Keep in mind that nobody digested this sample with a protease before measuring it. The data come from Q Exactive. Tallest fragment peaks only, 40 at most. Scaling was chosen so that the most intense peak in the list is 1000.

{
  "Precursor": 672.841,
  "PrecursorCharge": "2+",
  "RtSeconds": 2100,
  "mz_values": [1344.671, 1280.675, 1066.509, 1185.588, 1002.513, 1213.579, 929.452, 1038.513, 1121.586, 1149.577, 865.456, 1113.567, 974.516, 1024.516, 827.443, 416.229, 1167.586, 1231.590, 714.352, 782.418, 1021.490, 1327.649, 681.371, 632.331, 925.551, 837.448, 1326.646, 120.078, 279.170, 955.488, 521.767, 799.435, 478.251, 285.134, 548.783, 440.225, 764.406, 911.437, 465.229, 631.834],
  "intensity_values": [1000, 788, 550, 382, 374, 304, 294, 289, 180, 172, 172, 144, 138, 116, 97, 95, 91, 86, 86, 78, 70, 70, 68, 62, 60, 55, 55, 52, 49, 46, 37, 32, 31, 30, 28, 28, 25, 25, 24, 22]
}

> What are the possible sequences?
APRDLQTM(ox)HFL
Match confidence: confident, 99%
Lower-ranked matches: -

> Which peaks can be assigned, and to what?
y2 279.170; y3 416.229; b4 440.225; b6 681.371; b7 782.418; b8 929.452; b8++ 465.229; b9 1066.509; b10 1213.579; b7-H2O 764.406; b8-CH4SO 865.456; b8-H2O 911.437; b9-CH4SO 1002.513; b10-CH4SO 1149.577; a9 1038.513; a10 1185.588; precursor 1344.671; imm F 120.078

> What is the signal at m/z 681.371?
The identity of the m/z 681.371 peak is b6: the first 6 residues (APRDLQ), charge 1+.

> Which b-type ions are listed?
b4, b6, b7, b8, b9 and b10.

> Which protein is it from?
Centrosomal protein of 192 kDa (CEP192, Q8TEP8), residues 1649 to 1659.

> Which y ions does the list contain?
y2 and y3.